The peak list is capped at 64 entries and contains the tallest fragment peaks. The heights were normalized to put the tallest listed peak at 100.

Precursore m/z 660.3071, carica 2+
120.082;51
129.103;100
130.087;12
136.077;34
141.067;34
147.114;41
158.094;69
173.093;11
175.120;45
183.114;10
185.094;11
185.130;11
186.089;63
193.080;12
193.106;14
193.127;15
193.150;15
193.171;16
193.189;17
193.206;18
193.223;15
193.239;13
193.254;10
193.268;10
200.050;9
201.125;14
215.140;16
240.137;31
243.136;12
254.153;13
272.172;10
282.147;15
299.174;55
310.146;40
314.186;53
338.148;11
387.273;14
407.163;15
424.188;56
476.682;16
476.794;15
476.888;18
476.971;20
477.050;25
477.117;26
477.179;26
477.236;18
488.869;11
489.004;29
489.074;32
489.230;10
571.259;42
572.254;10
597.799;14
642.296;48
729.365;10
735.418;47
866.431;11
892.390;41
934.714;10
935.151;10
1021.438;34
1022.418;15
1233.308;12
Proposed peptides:
- NALESYAFNM(+31.99)K (prob. 0.90)
Modified residues: dioxidation on M10
Formula: C57H86N14O20S
Theoretical neutral mass: 1318.5864 Da
Precursor mass error: +10.1 ppm
Share of listed intensity explained: 46%
Bond coverage: 8 of 10
Order taken from the database: N1-A2, S5-Y6
Peak assignments: 147.11 -> y1, 310.15 -> y2, 424.19 -> y3, 571.26 -> y4, 642.30 -> y5, 892.39 -> y7, 1021.44 -> y8, 186.09 -> b2, 299.17 -> b3, 129.10 -> y1-H2O, 130.09 -> y1-NH3, 407.16 -> y3-NH3, 282.15 -> b3-NH3, 158.09 -> a2, 120.08 -> immonium F, 136.08 -> immonium Y

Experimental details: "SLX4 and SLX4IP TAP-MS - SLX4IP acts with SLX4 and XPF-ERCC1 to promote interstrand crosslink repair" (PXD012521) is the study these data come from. The biological material was derived from Homo sapiens. Experimental condition: strain: HEK293T; material: cells; genotype: stable expression of C-terminal SFB-tagged SLX4IP; treatment: mitomycin C; dose: 100 ng/ml; time: 24 h; extract: tandem affinity purification (streptavidin and S-protein beads). Proteolysis: trypsin. Fragmentation by HCD; spectra measured on Q Exactive.